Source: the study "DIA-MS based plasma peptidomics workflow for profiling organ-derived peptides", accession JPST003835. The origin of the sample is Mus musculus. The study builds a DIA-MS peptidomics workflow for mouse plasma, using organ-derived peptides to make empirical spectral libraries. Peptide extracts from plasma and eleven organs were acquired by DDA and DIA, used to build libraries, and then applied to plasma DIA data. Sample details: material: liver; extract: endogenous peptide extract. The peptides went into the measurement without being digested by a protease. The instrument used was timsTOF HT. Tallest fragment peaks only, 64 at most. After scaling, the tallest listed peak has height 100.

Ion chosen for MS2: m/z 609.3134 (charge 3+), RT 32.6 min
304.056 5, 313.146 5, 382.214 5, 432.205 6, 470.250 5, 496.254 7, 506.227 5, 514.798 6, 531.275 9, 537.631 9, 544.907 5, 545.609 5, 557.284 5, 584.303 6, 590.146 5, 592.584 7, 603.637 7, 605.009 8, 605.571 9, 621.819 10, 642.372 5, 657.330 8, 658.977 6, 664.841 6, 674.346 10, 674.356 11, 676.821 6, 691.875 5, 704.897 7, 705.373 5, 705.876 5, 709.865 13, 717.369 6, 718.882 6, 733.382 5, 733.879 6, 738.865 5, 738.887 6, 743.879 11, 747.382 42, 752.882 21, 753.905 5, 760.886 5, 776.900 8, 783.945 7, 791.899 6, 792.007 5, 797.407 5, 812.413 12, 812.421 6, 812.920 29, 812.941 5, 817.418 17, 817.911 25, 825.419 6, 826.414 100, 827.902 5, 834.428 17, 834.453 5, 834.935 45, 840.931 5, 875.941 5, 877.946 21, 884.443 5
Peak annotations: 826.414: b17++, 817.911: b17-NH3++, 877.946: y18++, 752.882: b16++, 817.418: b17-H2O++, 834.428: y17++, 743.879: b16-H2O++, 531.275: y10-NH3++, 603.637: precursor-NH3+++, 825.419: y17-H2O++, 432.205: b10++, 875.941: b18++, 506.227: y5-H2O, 797.407: y16-NH3++, 313.146: b4
Hits:
#1 ASGPGGLHADLLRGDSFVG (prob. 0.90)
Calculated monoisotopic mass: 1824.9119 Da
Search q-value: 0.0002
Protein match: Succinate-semialdehyde dehydrogenase, mitochondrial (Aldh5a1, Q8BWF0)
Organism: Mus musculus